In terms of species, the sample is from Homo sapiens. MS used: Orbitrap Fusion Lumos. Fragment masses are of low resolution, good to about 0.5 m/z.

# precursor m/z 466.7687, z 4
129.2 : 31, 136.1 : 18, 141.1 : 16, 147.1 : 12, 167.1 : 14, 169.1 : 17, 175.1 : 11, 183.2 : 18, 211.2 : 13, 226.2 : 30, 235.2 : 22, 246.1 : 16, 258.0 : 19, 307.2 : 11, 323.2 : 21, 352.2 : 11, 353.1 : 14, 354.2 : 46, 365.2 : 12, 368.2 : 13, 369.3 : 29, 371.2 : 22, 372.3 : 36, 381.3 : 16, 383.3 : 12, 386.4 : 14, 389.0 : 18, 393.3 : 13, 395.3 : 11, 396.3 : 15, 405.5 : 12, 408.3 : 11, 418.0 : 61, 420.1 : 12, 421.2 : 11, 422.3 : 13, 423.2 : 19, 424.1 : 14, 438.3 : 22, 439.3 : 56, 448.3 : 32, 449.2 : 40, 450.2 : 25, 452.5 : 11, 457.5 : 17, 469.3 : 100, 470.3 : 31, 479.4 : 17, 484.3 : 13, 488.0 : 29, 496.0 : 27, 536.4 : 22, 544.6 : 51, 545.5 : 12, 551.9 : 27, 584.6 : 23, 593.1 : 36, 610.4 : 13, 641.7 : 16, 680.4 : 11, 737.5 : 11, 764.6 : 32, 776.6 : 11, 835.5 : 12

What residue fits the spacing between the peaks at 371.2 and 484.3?
Between the peaks lies a gap of 113.1, matching leucine or isoleucine (L/I), for which the residue mass is 113.1.

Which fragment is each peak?
y1 +K at 147.1 | y3 +PK at 372.3 | y4 +P at 469.3 | y7 +PPL at 776.6 | y7 2+ at 389.0 | b2 +LP at 211.2 | b3 +C[Carbamidomethyl] at 371.2 | b4 +L at 484.3 | b6 +PV at 680.4 | y1-H2O at 129.2 | b9-H3PO4 2+ at 496.0 | a2 at 183.2 | b3-H2O or y9 3+ at 353.1 | b10-H3PO4 2+ or b9 2+ at 544.6 | y10 2+ or b11-H3PO4 2+ at 593.1 | y4 iso1 at 470.3

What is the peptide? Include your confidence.
LPC[Carbamidomethyl]LPVKLS[Phospho]PPLPPKK
Estimated probability: 99%

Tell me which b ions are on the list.
b2, b3, b4 and b6.